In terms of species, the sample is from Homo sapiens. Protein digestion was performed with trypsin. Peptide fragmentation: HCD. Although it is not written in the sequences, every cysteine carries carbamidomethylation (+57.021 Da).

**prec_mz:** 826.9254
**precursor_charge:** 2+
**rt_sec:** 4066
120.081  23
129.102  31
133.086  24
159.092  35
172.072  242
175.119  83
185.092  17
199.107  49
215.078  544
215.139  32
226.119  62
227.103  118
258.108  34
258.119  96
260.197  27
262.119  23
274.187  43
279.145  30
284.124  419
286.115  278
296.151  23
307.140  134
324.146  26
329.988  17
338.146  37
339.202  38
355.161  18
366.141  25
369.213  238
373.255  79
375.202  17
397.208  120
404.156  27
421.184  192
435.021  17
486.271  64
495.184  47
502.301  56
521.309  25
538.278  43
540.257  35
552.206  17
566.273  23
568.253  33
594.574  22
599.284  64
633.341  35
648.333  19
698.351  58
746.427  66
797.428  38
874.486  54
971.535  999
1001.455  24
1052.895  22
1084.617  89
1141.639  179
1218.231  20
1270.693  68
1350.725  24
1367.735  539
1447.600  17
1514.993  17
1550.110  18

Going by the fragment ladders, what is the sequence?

With m/z 826.9254 and charge 2+, the precursor has a neutral mass of 1651.836 Da.

y fragments, read from the C-terminus, starting with one water and one proton (19.018):
y1 175.119: +156.101 = R
y2 274.187: +99.068 = V
y3 373.255: +99.068 = V
y4 502.301: +129.046 = E
y5 633.341: +131.040 = M
y6 746.427: +113.086 = L/I
y7 874.486: +128.059 = Q
y8 971.535: +97.049 = P
y9 1084.617: +113.082 = L/I
y10 1141.639: +57.022 = G
y11 1270.693: +129.054 = E
y12 1367.735: +97.042 = P
Between the last y ion and the whole peptide (MH+): 285.11 = a gap, left open

The b ions, taken from the N-terminus, build up from a proton (1.007):
b? 215.078: +214.071 = a gap, left open
b? 286.115: +71.037 = A

So far the sequence reads {214.071}APEGLPQLMEVVR, with masses in place of the unread parts. Any L could be I.

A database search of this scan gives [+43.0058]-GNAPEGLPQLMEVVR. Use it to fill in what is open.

The gap of 214.071 is [+43.0058]-GN, calculated 214.070.
Calculated mass 1651.835 Da; observed 1651.836 Da.

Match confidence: near certain, 99%
Marked peaks: y1 (175.12), int. PE-CO (199.11), b2 (215.08), int. PQ (226.12), int. PE (227.10), a3 (258.12), y2 (274.19), int. PEG (284.12), b3 (286.12), int. LPQ (339.20), int. APEG (355.16), b4-NH3 (366.14), y3 (373.26), int. PEGL (397.21), y8^2 (486.27), b5-NH3 (495.18), y4 (502.30), b6-NH3 (552.21), int. PQLME (599.28), y5 (633.34), int. PQLMEV (698.35), y6 (746.43), y7 (874.49), y8 (971.54), y9 (1084.62), y10 (1141.64), y11 (1270.69), y12 (1367.74)